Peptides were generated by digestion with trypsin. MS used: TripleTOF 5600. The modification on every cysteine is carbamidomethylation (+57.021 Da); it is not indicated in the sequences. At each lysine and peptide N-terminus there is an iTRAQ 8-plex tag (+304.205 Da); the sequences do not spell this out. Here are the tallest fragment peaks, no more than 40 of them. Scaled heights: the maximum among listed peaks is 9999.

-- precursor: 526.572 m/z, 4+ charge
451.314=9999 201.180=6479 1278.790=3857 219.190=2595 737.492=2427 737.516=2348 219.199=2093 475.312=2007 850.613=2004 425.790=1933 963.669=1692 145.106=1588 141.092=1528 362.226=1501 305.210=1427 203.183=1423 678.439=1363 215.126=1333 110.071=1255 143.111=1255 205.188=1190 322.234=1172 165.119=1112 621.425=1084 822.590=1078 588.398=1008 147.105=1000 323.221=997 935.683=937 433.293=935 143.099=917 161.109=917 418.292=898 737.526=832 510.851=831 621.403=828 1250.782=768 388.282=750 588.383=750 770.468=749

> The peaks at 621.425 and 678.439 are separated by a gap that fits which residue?
For a gap of 57.014, the match is glycine (G), with residue mass 57.021.

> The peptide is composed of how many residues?
12 residues.

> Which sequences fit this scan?
KLIGGSNFGGLK [very high]

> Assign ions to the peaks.
y1 451.314 | y3 621.425 | y4 678.439 | b1 737.516 | b2 850.613 | b2 2+ 425.790 | b3 963.669 | b4 2+ 510.851 | b7 1278.790 | b10 2+ 770.468 | a2 822.590 | a3 935.683 | a7 1250.782 | tag ion 305.210